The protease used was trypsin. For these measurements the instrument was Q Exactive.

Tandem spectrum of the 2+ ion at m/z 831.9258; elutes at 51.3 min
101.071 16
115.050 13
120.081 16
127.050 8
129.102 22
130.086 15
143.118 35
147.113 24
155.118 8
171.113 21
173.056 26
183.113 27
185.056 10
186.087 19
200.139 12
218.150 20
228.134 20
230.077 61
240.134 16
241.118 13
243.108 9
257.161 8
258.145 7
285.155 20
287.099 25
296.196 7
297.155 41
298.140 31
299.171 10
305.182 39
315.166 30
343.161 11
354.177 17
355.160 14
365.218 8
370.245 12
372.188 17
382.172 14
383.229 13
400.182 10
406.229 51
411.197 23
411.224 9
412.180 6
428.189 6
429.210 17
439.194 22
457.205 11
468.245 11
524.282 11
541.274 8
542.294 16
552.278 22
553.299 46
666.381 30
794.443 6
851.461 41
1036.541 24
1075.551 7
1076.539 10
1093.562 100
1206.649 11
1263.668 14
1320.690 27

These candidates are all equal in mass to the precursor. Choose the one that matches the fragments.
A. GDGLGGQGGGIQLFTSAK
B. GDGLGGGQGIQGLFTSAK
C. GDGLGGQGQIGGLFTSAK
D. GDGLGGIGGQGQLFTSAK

Option D: GDGLGGIGGQGQLFTSAK.

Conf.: confident, 99%
Peaks accounted for: y1 at 147.113; y2 at 218.150; y3 at 305.182; y4 at 406.229; y5 at 553.299; y6 at 666.381; y7 at 794.443; y8 at 851.461; y10 at 1036.541; y11 at 1093.562; y12 at 1206.649; y13 at 1263.668; y14 at 1320.690; b2 at 173.056; b3 at 230.077; b4 at 343.161; b5 at 400.182; b6 at 457.205; y1-H2O at 129.102; y1-NH3 at 130.086; y2-H2O at 200.139; y11-H2O at 1075.551; y11-NH3 at 1076.539; b5-H2O at 382.172; b6-H2O at 439.194; b7-H2O at 552.278; a4 at 315.166; a5 at 372.188; a6 at 429.210; int(GG) at 115.050; int(GL-CO) at 143.118; int(GL) at 171.113; int(GQ) at 186.087; int(GLG) at 228.134; int(GGQ) at 243.108; int(GLGG) at 285.155; int(GQL) at 299.171; imm. Q at 101.071; imm. F at 120.081